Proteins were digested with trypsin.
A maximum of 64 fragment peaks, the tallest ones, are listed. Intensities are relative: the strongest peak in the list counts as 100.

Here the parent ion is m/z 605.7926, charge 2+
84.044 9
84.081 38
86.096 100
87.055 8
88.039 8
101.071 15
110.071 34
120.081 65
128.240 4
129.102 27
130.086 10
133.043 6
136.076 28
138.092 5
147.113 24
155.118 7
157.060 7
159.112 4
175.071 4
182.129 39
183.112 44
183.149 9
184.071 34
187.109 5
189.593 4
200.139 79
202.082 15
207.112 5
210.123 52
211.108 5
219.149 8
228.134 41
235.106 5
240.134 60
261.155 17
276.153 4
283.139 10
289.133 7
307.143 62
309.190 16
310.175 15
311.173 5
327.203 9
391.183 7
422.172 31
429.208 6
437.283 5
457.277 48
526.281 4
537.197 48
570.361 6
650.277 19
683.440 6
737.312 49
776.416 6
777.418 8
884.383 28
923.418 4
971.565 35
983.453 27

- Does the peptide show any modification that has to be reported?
  Yes. What should be reported: deamidation on N7 and carbamidomethylation on C9.

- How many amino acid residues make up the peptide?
  Residues: 10.

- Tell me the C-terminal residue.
  Lysine, K.

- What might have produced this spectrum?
  QVVFSIN[Deamidated]DC[Carbamidomethyl]K 0.99

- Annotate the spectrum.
  84.044 = imm(Q-NH3) | 84.081 = imm(K-NH3) | 86.096 = imm(L/I) | 88.039 = imm(D) | 101.071 = a1+ | 120.081 = imm(F) | 129.102 = y1-H2O+ | 130.086 = y1-NH3+ | 133.043 = imm(C(cam)) | 147.113 = y1+ | 200.139 = a2+ | 207.112 = int(FS-CO) | 210.123 = b2-H2O+ | 211.108 = b2-NH3+ | 228.134 = b2+ | 235.106 = int(FS) | 289.133 = y2-H2O+ | 307.143 = y2+ | 309.190 = b3-H2O+ | 310.175 = b3-NH3+ | 327.203 = b3+ | 422.172 = y3+ | 537.197 = y4+ | 650.277 = y5+ | 737.312 = y6+ | 884.383 = y7+ | 983.453 = y8+

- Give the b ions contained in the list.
  b2 and b3.

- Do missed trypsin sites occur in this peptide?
  Zero.

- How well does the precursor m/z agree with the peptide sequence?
  The calculated m/z is 605.7923, so the error is +0.6 ppm.

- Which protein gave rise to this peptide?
  Pyridine nucleotide-disulfide oxidoreductase (B0X56_04635, A0ABD6QWW5, Helicobacter pylori), residues 151 to 160 (other genes whose proteins hold it: 37).